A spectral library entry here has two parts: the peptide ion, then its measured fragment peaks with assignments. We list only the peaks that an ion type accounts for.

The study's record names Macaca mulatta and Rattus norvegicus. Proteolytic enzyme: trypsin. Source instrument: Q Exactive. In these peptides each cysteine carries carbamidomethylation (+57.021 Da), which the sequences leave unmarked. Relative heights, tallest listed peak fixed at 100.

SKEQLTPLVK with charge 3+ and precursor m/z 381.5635
peak_mz 84.045 | ab 16 | id imm(E-H2O)
peak_mz 84.081 | ab 36 | id imm(K-NH3)
peak_mz 86.097 | ab 100 | id imm(L/I)
peak_mz 101.071 | ab 5 | id imm(Q)
peak_mz 102.055 | ab 12 | id imm(E)
peak_mz 129.102 | ab 50 | id y1-H2O
peak_mz 130.086 | ab 11 | id y1-NH3
peak_mz 147.112 | ab 27 | id y1
peak_mz 216.135 | ab 10 | id b2
peak_mz 228.170 | ab 4 | id y2-H2O
peak_mz 228.662 | ab 12 | id y4 2+
peak_mz 246.181 | ab 30 | id y2
peak_mz 310.211 | ab 15 | id int. PLV
peak_mz 312.188 | ab 3 | id int. LTP
peak_mz 327.167 | ab 7 | id b3-H2O
peak_mz 344.185 | ab 5 | id b6 2+
peak_mz 359.263 | ab 11 | id y3
peak_mz 456.316 | ab 59 | id y4
peak_mz 473.233 | ab 15 | id b4
peak_mz 557.361 | ab 7 | id y5
peak_mz 569.290 | ab 8 | id b5-NH3
P(correct): 0.99

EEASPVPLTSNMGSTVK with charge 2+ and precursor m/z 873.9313
peak_mz 129.102 | ab 7 | id y1-H2O
peak_mz 147.112 | ab 6 | id y1
peak_mz 167.081 | ab 4 | id int. SP-H2O
peak_mz 169.133 | ab 25 | id int. PV-CO
peak_mz 185.091 | ab 5 | id int. SP
peak_mz 197.127 | ab 6 | id int. PV
peak_mz 211.145 | ab 4 | id int. PL
peak_mz 231.096 | ab 3 | id a2
peak_mz 241.081 | ab 11 | id b2-H2O
peak_mz 259.092 | ab 12 | id b2
peak_mz 284.160 | ab 5 | id int. SPV
peak_mz 312.117 | ab 10 | id b3-H2O
peak_mz 330.130 | ab 6 | id b3
peak_mz 399.149 | ab 6 | id b4-H2O
peak_mz 491.280 | ab 3 | id y5
peak_mz 496.198 | ab 4 | id b5-H2O
peak_mz 514.215 | ab 4 | id b5
peak_mz 567.792 | ab 7 | id y11 2+
peak_mz 613.278 | ab 4 | id b6
peak_mz 823.411 | ab 4 | id b8
peak_mz 865.415 | ab 5 | id prec-NH3 2+
peak_mz 924.441 | ab 17 | id y9
peak_mz 1116.579 | ab 4 | id y11-H2O
peak_mz 1134.578 | ab 100 | id y11
peak_mz 1330.703 | ab 31 | id y13
P(correct): 0.99

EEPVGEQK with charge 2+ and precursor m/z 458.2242
peak_mz 70.066 | ab 70 | id imm(P)
peak_mz 72.081 | ab 6 | id imm(V)
peak_mz 84.045 | ab 36 | id imm(E-H2O)
peak_mz 84.081 | ab 10 | id imm(K-NH3)
peak_mz 101.071 | ab 3 | id imm(Q)
peak_mz 102.055 | ab 19 | id a1
peak_mz 129.102 | ab 20 | id y1-H2O
peak_mz 130.086 | ab 8 | id y1-NH3
peak_mz 147.112 | ab 11 | id y1
peak_mz 169.133 | ab 65 | id int. PV-CO
peak_mz 187.070 | ab 7 | id int. GE
peak_mz 197.128 | ab 24 | id int. PV
peak_mz 231.097 | ab 56 | id a2
peak_mz 241.081 | ab 35 | id b2-H2O
peak_mz 254.149 | ab 3 | id int. PVG
peak_mz 257.160 | ab 13 | id y2-H2O
peak_mz 258.144 | ab 18 | id y2-NH3
peak_mz 259.091 | ab 15 | id b2
peak_mz 275.170 | ab 24 | id y2
peak_mz 315.129 | ab 8 | id int. GEQ
peak_mz 320.667 | ab 2 | id y6-NH3 2+
peak_mz 329.181 | ab 83 | id y6 2+
peak_mz 338.133 | ab 11 | id b3-H2O
peak_mz 383.191 | ab 15 | id int. EPVG
peak_mz 386.202 | ab 3 | id y3-H2O
peak_mz 444.210 | ab 4 | id y4-NH3
peak_mz 461.233 | ab 100 | id y4
peak_mz 511.249 | ab 10 | id int. PVGEQ
peak_mz 560.302 | ab 32 | id y5
peak_mz 640.328 | ab 2 | id y6-NH3
peak_mz 657.353 | ab 83 | id y6
P(correct): 0.99